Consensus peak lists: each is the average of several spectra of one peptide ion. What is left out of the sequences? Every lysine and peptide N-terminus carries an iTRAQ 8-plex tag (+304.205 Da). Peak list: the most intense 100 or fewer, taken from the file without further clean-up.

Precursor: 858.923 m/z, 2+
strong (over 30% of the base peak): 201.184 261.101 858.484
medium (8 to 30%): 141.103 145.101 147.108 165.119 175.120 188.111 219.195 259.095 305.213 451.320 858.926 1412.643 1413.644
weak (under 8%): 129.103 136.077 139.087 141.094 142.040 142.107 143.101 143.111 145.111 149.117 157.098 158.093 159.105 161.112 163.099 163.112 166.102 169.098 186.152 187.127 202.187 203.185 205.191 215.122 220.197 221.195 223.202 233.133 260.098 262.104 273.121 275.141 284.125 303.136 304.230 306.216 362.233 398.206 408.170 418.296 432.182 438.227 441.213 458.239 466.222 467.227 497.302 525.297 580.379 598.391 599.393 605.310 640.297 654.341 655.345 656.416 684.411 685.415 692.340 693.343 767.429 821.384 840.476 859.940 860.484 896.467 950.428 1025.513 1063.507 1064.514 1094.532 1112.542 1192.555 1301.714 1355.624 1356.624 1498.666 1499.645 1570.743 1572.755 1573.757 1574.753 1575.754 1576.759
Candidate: GYELEESFPADR - 99%
Monoisotopic mass: 1715.8309 Da
Matched intensity: 18%
Protein: Nucleoid-associated protein YejK (yejK, P33920)
Location: 265-276
Stretches of unproven order: P9-D11
Peak labels:
ion	m/z
imm. Y	136.077
y1-NH3	158.093
y1	175.120
y2-NH3	273.121
cleaved tag	305.213
cleaved tag isotope	306.216
b1	362.233
y4-NH3	441.213
y4	458.239
a2	497.302
b2	525.297
y5	605.310
b3	654.341
b3 isotope	655.345
y6	692.340
y6 isotope	693.343
b4	767.429
y7	821.384
parent 2+	858.926
b5	896.467
y8	950.428
b6	1025.513
y9	1063.507
y9 isotope	1064.514
b7-H2O	1094.532
b7	1112.542
y10	1192.555
y11	1355.624
y11 isotope	1356.624

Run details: The origin of the sample is Escherichia coli. Precursors were fragmented using HCD.